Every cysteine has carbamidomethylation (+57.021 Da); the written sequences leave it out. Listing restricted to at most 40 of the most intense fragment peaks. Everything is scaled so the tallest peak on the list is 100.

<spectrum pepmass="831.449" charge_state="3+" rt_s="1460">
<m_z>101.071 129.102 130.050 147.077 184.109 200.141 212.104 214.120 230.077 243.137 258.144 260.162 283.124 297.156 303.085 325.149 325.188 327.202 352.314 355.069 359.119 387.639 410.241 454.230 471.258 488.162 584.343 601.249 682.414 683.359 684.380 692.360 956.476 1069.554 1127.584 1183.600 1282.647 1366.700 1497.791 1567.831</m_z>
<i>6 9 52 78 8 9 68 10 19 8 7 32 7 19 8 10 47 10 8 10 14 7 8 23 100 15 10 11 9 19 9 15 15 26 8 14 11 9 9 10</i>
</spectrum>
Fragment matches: [(147.077, "y1 +Q"), (260.162, "y2 +I"), (471.258, "y4 +PN"), (584.343, "y5 +L"), (230.077, "b2 +ND"), (359.119, "b3 +E"), (488.162, "b4 +E"), (601.249, "b5 +L"), (956.476, "b8 +NKL"), (1069.554, "b9 +L"), (1183.600, "b11 +GG"), (1282.647, "b12 +V"), (692.360, "b13++ +T"), (1567.831, "b15 +IA"), (130.050, "y1-NH3"), (243.137, "y2-NH3"), (454.230, "y4-NH3"), (1366.700, "b13-NH3"), (683.359, "b13-H2O++"), (184.109, "internal-PN-CO"), (212.104, "internal-PN"), (214.120, "internal-GGV"), (258.144, "internal-GVT"), (325.188, "internal-LPN"), (327.202, "internal-LGGV"), (101.071, "immonium Q")]
Peptide call: NDEELNKLLGGVTIAQGGVLPNIQ 0.99
Molecular formula: C108H182N30O37 | Matched intensity: 83% | Cleavages seen: 14 of 23 | Cleavage: one end was not made by the enzyme | Stretches of unproven order: N1-D2, N6-L8, I14-A15, Q16-V19, P21-N22

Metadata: Sample: Homo sapiens. Conditions of this sample: material: sperm; extract: acid-extracted protamines, gel bands of protamine 1 and 2. The proteins were cleaved with trypsin. Source instrument: Orbitrap Fusion Lumos.